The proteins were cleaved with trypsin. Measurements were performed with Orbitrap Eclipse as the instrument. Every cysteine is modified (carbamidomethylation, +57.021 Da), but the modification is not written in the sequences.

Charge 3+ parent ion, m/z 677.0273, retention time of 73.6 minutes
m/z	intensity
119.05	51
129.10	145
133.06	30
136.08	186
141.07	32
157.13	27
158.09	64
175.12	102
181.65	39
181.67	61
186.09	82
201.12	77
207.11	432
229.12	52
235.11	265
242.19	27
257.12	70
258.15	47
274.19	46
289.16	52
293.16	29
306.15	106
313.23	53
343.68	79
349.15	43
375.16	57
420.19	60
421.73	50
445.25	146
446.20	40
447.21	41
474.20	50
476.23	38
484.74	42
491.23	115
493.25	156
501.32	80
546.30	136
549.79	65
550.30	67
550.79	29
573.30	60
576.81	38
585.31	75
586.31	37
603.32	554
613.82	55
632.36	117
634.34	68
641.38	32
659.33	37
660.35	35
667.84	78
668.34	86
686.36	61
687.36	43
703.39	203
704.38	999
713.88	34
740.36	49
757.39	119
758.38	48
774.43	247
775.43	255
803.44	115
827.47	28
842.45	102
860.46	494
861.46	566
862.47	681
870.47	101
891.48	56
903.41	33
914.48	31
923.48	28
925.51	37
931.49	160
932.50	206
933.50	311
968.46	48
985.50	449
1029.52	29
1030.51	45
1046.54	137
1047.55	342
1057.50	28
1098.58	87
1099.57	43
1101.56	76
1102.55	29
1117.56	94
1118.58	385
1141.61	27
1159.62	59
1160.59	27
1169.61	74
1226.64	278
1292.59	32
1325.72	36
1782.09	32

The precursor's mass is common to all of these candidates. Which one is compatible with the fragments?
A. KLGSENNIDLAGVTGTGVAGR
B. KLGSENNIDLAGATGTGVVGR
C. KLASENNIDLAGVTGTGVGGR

Chosen: C (KLASENNIDLAGVTGTGVGGR).

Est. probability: 0.99
Peak annotations:
mz,ion
175.12,y1+ +R
289.16,y3+ +GG
445.25,y5+ +GV
546.30,y6+ +T
603.32,y7+ +G
704.38,y8+ +T
803.44,y9+ +V
860.46,y10+ +G
931.49,y11+ +A
1159.62,y13+ +DL
242.19,b2+ +KL
313.23,b3+ +A
757.39,b7+
870.47,b8+ +I
985.50,b9+ +D
493.25,b9++
1098.58,b10+ +L
549.79,b10++
1169.61,b11+ +A
585.31,b11++
1226.64,b12+ +G
613.82,b12++
1325.72,b13+ +V
713.88,b14++ +T
158.09,y1-NH3+
293.16,y7-H2O++
686.36,y8-H2O+
343.68,y8-H2O++
842.45,y10-H2O+
421.73,y10-H2O++
1141.61,y13-H2O+
740.36,b7-NH3+
968.46,b9-NH3+
484.74,b9-NH3++
201.12,internal VT
229.12,internal ID
258.15,internal GVT
550.30,b10++ isotope
Probable second peptide in the scan: AYANASAAMNLVR, charge 2, m/z 676.34; its peaks: b2+ 235.11, y2+ 274.19, b3+ 306.15, b4+ 420.19, b5+ 491.23, y4+ 501.32, y5+ 632.36, y6+ 703.39, y7+ 774.43, y8+ 861.46, y9+ 932.50, y10+ 1046.54